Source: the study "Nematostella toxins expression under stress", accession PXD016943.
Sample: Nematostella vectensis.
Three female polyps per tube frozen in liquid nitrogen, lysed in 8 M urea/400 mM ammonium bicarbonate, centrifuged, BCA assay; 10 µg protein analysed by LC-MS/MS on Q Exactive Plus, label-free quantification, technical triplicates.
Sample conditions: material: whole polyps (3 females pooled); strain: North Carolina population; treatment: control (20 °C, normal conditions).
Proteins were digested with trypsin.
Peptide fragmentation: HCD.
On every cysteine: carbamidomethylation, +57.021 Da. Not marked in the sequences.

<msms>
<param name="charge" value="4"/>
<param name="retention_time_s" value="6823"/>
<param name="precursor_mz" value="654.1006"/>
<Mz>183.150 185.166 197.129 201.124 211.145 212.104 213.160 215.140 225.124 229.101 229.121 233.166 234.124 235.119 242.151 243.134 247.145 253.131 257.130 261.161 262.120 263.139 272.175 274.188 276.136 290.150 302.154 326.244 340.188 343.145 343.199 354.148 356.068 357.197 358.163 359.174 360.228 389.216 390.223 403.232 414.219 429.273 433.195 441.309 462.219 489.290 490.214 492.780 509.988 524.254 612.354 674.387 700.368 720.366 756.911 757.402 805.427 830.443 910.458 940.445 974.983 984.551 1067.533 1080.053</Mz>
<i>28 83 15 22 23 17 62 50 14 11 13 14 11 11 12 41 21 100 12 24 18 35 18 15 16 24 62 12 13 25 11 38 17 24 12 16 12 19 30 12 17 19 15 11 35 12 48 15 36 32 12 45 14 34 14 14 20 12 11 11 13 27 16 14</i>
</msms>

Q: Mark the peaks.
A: 274.188 -> y2 +VR, 403.232 -> y3 +E, 984.551 -> y8, 492.780 -> y8^2, 700.368 -> y12^2, 756.911 -> y13^2 +L, 830.443 -> y14^2 +F, 910.458 -> y15^2 +C, 974.983 -> y16^2 +E, 1080.053 -> y18^2 +PL, 720.366 -> y18^3, 213.160 -> b2 +IV, 326.244 -> b3 +L, 185.166 -> a2, 340.188 -> LEP internal, 358.163 -> EEV internal

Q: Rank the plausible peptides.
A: IVLEPLECFLDDGKPNLKEEVR
Posterior probability: 99%

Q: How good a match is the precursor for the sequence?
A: The calculated m/z comes out at 654.0953, for an error of +8.1 ppm.